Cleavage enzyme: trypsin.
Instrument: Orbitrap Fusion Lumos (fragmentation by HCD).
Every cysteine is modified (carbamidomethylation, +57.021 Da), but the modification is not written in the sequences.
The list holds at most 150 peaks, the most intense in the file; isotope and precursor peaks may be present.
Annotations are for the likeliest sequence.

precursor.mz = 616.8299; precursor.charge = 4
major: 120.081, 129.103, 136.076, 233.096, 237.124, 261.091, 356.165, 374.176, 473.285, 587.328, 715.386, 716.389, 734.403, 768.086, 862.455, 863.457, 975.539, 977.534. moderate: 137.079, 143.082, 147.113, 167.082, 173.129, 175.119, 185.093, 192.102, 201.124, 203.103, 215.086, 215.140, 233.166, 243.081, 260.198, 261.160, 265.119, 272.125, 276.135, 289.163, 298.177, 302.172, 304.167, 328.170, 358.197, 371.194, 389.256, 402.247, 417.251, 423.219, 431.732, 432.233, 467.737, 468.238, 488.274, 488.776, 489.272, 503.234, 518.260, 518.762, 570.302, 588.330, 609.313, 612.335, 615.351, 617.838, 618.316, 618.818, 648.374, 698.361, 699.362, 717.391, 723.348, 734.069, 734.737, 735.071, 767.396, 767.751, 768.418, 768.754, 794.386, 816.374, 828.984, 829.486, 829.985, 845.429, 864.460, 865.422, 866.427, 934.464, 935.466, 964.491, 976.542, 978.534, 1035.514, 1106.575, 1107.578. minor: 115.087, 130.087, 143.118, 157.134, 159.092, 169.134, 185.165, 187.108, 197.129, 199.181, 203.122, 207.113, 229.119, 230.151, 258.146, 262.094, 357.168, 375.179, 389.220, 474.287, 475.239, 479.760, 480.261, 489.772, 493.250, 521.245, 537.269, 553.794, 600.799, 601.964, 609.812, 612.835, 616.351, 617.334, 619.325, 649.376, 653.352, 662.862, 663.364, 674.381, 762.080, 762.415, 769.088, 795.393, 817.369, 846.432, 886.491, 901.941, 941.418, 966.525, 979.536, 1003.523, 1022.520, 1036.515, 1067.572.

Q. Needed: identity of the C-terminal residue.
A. Lysine, i.e. K.

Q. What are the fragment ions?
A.
m/z 129.10: y(1)-H2O
m/z 130.09: y(1)-NH3
m/z 136.08: imm Y
m/z 137.08: imm Y M+1
m/z 147.11: y(1)
m/z 237.12: a(2)
m/z 260.20: y(2)
m/z 265.12: b(2)
m/z 553.79: y(9)++
m/z 612.34: p-H2O++++
m/z 653.35: y(5)
m/z 674.38: y(11)++
m/z 734.07: y(19)+++
m/z 734.40: y(19)+++ M+1
m/z 734.74: y(19)+++ M+2
m/z 735.07: y(19)+++ M+3
m/z 767.40: y(6)
m/z 767.75: y(20)+++
m/z 768.09: y(20)+++ M+1
m/z 768.42: y(20)+++ M+2
m/z 768.75: y(20)+++ M+3
m/z 828.98: y(14)++
m/z 829.49: y(14)++ M+1
m/z 829.99: y(14)++ M+2
m/z 977.53: y(8)
m/z 978.53: y(8) M+1
m/z 979.54: y(8) M+2
m/z 1106.58: y(9)
m/z 1107.58: y(9) M+1

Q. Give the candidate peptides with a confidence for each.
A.
  YTGDNEKPVLLKEPLNYTEIK - confident, 99%

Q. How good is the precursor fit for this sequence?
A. Error in ppm: +0.3 (calculated m/z 616.8297).

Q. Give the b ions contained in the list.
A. b2.

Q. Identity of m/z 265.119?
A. The ion observed at m/z 265.119 is b(2). It represents the first 2 residues (YT), charge 1+.

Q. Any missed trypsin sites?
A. It contains 1, located after K12.